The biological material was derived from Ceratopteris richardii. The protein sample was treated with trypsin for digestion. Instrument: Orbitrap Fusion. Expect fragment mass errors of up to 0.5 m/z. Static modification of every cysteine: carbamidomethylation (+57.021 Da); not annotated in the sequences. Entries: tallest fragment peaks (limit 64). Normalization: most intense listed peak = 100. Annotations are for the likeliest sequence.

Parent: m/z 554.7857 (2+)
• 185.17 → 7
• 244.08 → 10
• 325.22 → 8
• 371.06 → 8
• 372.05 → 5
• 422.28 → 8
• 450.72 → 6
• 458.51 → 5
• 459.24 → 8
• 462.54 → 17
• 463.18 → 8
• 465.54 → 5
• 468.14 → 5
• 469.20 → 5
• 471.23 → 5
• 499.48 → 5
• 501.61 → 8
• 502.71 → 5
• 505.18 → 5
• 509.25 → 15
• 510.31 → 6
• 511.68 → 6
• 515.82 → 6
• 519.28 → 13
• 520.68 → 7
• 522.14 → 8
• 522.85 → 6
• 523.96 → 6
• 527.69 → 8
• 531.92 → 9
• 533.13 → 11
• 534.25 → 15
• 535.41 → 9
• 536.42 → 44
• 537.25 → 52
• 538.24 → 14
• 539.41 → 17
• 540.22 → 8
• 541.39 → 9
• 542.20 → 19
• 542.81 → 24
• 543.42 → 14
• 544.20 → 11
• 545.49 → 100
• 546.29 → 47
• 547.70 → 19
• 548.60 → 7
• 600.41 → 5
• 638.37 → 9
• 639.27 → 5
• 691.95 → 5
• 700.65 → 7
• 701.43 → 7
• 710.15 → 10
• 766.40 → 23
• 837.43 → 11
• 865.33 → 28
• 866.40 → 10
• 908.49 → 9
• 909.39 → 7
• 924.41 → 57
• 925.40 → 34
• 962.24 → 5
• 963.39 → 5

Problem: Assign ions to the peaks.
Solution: 185.17 [b2]; 244.08 [a3]; 325.22 [b4-H2O]; 422.28 [y4]; 471.23 [b5]; 509.25 [y5]; 510.31 [y5 13C]; 519.28 [y10²⁺]; 545.49 [precursor-H2O²⁺]; 600.41 [b6]; 638.37 [y6]; 766.40 [y7]; 837.43 [y8]; 924.41 [y9]; 925.40 [y9 13C]

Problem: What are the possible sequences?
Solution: AISAQESGAFK
Assignment confidence: 0.99

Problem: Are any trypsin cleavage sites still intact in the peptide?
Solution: None were missed.